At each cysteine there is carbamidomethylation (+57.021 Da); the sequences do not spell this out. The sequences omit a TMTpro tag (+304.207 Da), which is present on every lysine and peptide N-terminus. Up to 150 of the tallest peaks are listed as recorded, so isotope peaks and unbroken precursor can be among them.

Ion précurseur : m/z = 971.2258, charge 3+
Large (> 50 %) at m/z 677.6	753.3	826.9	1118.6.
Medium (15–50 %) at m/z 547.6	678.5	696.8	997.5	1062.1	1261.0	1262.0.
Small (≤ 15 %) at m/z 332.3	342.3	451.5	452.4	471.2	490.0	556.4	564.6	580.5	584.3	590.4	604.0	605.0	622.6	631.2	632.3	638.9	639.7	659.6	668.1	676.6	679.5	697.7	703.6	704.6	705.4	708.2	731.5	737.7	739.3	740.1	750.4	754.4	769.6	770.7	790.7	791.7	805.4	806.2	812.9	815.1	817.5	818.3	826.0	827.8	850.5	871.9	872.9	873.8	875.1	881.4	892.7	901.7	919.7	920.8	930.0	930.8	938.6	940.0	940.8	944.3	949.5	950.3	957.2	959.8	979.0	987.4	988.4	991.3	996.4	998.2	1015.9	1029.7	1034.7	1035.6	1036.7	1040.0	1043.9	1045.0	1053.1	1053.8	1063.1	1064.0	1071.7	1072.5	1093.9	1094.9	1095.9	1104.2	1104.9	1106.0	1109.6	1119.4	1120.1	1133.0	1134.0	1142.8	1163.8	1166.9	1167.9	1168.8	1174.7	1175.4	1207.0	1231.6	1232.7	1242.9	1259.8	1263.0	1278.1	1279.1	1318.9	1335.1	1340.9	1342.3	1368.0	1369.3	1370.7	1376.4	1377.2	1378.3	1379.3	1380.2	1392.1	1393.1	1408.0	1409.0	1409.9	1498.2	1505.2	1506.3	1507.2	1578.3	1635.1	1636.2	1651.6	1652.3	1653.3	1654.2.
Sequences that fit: {"KLQDLAGGIFPEDEIPEK": "very high"}
PTMs: only the fixed ones
Chemical formula: C114[13C]21H218N24[15N]6O39
Mass error: +1.1 ppm
Cleavages seen: 13 of 17
Species: Homo sapiens
Observed mass: 2910.656 Da
Order not fixed by the main ion series: L2-D4, P11-E12, P16-E17
Peak identities:
826.9  b10^2+
753.3  b9^2+
677.6  y3
1261.0  y8 or b6-17
696.8  b8^2+
678.5  y3 isotope
997.5  b13^2+
547.6  b4^2+
451.5  y1
639.7  b6^2+
1408.0  y9
1409.0  y9 isotope
940.0  b12^2+
790.7  y4
1505.2  b9
919.7  y5
704.6  y9^2+
668.1  b7^2+
1506.3  b9 isotope
1231.6  b17^2+
1278.1  b6
1034.7  y6
737.7  b1
791.7  y4 isotope
1093.9  b4
452.4  y1 isotope
920.8  y5 isotope
1207.0  b5
659.6  y3-18
1335.1  b7
1094.9  b4 isotope
1279.1  b6 isotope

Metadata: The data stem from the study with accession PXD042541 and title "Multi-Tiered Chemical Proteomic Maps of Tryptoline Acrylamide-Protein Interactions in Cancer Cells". Sample origin: Homo sapiens. Enzymatic digestion was performed using trypsin. Spectra were acquired by CID fragmentation. Low-resolution MS/MS; allow 0.5 m/z on fragment masses.